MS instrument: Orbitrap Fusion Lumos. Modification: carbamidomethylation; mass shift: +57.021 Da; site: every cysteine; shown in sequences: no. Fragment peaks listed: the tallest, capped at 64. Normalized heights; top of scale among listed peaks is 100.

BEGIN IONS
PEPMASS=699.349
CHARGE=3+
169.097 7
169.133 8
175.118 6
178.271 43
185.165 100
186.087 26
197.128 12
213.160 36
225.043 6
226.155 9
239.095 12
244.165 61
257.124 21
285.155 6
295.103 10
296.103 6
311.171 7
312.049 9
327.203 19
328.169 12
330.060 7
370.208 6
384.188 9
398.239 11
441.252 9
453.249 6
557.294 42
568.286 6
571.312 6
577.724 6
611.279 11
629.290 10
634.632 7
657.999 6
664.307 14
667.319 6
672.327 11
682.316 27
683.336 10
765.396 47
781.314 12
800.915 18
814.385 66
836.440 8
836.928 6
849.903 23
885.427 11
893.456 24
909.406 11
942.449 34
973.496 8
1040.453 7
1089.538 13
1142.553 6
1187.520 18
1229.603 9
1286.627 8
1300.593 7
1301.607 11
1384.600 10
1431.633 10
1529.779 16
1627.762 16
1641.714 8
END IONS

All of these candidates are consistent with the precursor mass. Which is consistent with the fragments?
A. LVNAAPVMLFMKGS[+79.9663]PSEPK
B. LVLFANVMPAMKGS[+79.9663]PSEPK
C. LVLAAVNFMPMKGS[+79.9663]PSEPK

LVNAAPVMLFMKGS[+79.9663]PSEPK, listed as A. Matched b and y ions: 16 for A, 7 for B and 7 for C.

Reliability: near certain, 98%
Explained peaks: 169.097 is internal AP | 169.133 is internal PV-CO | 185.165 is a2+ | 186.087 is internal NA | 197.128 is internal PV | 213.160 is b2+ | 226.155 is y2-H2O+ | 244.165 is y2+ | 257.124 is internal NAA | 285.155 is internal VNA | 327.203 is b3+ | 328.169 is internal PVM | 398.239 is b4+ | 441.252 is internal PVML | 557.294 is y5+ | 683.336 is y7-H3PO4+ | 765.396 is y14-H3PO4++ | 781.314 is y7+ | 800.915 is y15-H3PO4++ | 814.385 is y14++ | 836.440 is y16-H3PO4++ | 836.928 is y16-H3PO4++ isotope | 849.903 is y15++ | 885.427 is y16++ | 893.456 is y17-H3PO4++ | 909.406 is y8+ | 942.449 is y17++ | 1040.453 is y9+ | 1089.538 is y10-H3PO4+ | 1187.520 is y10+ | 1300.593 is y11+ | 1301.607 is y11+ isotope | 1431.633 is y12+ | 1529.779 is y14-H3PO4+ | 1627.762 is y14+